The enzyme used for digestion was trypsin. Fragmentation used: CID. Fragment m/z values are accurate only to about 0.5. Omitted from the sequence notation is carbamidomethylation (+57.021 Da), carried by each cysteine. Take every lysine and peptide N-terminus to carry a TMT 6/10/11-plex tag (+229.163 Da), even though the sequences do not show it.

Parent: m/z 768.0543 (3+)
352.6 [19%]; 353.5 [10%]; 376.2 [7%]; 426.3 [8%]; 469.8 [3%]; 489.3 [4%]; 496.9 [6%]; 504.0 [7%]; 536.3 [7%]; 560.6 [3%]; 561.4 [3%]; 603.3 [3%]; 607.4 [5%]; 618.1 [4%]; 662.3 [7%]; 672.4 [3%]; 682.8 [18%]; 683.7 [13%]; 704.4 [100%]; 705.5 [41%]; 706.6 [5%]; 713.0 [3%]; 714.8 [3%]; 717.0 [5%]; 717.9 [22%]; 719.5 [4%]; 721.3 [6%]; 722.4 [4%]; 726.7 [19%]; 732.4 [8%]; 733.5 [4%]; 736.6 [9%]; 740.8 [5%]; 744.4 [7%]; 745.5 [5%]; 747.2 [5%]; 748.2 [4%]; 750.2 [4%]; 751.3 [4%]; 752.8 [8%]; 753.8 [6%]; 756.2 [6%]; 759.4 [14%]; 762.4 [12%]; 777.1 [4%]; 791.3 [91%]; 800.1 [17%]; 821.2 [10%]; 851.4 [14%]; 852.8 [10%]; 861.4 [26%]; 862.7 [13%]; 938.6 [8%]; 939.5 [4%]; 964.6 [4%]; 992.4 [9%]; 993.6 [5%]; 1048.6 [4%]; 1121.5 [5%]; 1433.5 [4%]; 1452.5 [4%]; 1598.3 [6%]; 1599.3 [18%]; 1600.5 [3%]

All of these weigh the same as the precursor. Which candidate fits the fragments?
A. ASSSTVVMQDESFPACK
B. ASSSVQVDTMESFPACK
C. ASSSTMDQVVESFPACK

A
How many b and y ions does each candidate match? 14 for A, 11 for B and 10 for C.

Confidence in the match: confident, 99%
What each peak is:
- 352.6: y4^2
- 376.2: y1
- 426.3: y5^2
- 469.8: y6^2
- 496.9: b8^2
- 536.3: y2
- 607.4: y3
- 682.8: b11^2
- 704.4: y4
- 705.5: y4 13C
- 721.3: y10^2
- 726.7: b12^2
- 744.4: b6-18
- 762.4: b6
- 791.3: b13-18^2
- 800.1: b13^2
- 851.4: y5
- 861.4: b7
- 938.6: y6
- 939.5: y6 13C
- 992.4: b8 or y16-18^2